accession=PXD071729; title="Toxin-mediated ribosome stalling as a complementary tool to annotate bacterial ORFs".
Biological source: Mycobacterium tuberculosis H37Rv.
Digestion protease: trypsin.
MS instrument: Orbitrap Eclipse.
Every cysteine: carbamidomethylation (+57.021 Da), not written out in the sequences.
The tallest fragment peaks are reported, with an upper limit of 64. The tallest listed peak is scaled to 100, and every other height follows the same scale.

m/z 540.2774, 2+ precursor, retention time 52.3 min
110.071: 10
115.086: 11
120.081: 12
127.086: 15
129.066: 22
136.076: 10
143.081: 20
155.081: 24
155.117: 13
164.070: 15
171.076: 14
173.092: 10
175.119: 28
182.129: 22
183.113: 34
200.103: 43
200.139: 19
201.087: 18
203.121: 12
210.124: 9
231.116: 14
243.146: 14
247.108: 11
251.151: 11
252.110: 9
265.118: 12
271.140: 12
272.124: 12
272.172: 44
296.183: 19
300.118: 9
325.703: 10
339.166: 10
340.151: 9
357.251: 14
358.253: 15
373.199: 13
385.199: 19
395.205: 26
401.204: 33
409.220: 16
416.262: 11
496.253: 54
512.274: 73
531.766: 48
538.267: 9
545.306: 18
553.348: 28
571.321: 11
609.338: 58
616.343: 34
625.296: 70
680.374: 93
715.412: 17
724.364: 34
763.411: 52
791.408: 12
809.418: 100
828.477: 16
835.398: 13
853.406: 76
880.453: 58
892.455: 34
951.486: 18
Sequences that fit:
1. GAAAEALTGYR (confident, 99%)
Bonds covered: 8 of 10
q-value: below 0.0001
Protein match: Elongation factor 4 (lepA, P9WK97)
Protein's organism: Mycobacterium tuberculosis
Fragment assignments:
b2 129.066
immonium Y 136.076
y1 175.119
b3 200.103
a4 243.146
b4 271.140
int AAE 272.124
y3 395.205
y4 496.253
precursor-NH3 2+ 531.766
y5 609.338
y6 680.374
b9-H2O 724.364
y7-H2O 791.408
y7 809.418
y8 880.453
y9 951.486